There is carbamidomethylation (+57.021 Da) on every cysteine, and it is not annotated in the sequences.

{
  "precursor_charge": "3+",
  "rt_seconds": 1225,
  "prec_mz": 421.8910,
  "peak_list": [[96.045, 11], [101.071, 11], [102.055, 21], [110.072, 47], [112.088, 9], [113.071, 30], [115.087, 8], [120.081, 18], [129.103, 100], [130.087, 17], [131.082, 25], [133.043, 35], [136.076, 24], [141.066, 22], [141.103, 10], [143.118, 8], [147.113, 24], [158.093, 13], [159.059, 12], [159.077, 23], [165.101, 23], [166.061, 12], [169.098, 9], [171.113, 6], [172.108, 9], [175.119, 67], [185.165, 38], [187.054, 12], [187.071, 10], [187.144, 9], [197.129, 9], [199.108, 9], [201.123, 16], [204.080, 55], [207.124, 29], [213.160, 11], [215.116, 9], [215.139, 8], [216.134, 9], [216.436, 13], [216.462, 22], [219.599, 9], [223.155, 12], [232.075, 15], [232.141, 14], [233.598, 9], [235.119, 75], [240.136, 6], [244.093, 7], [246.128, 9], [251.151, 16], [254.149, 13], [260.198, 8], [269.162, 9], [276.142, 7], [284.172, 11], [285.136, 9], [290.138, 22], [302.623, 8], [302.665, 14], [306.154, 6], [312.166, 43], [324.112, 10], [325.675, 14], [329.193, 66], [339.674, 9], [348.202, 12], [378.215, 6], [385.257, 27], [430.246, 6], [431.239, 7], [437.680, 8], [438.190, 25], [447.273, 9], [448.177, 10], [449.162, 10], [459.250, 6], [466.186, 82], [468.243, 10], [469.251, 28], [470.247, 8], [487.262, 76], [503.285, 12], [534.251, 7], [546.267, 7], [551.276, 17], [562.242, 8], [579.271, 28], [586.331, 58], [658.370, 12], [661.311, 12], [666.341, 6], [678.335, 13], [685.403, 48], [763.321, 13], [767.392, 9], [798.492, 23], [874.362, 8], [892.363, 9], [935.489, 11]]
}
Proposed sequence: CAPHIVVGTPGR (prob. 99%)
Modified residues: only the fixed ones; Molecular formula: C54H90N18O15S; Theoretical neutral mass: 1262.6554 Da; Precursor mass error: -3.3 ppm; Matched intensity: 62%; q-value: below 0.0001; From protein: RNA helicase (EmuJ_000546900, A0A068Y0Y7); Residues: 163-174; Species: Echinococcus multilocularis; Precursor neutral mass: 1262.651 Da
Fragment ions: immonium H at 110.072 | immonium R-17 at 112.088 | int GT-28 at 131.082 | a(1) at 133.043 | int GT-18 at 141.066 | int AP-28 at 141.103 | y(1)-17 at 158.093 | int GT at 159.077 | y(3)^2 at 165.101 | int AP at 169.098 | int TP-28 at 171.113 | y(1) at 175.119 | int IV-28 at 185.165 | int TP at 199.108 | a(2) at 204.080 | int PH-28 at 207.124 | int IV at 213.160 | y(2)-17 at 215.116 | int HI-28 at 223.155 | b(2) at 232.075 | y(2) at 232.141 | b(4)^2 at 233.598 | int PH at 235.119 | int HI at 251.151 | b(5)^2 at 290.138 | int APH at 306.154 | y(3)-17 at 312.166 | y(3) at 329.193 | b(6)^2 at 339.674 | int PHI at 348.202 | y(4) at 430.246 | a(4) at 438.190 | int PHIV at 447.273 | b(4)-18 at 448.177 | b(4) at 466.186 | b(9)^2 at 468.243 | y(5)-18 at 469.251 | y(5) at 487.262 | a(5) at 551.276 | b(5) at 579.271 | y(6) at 586.331 | b(6) at 678.335 | y(7) at 685.403 | y(8) at 798.492 | b(9) at 935.489

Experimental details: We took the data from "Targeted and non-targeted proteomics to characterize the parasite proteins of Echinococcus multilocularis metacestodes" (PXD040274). Source organism: Echinococcus multilocularis. Experimental condition: material: metacestode vesicle tissue; method: nanoLC C18, Q Exactive, data-dependent label-free. Digested with trypsin. Fragmentation by HCD.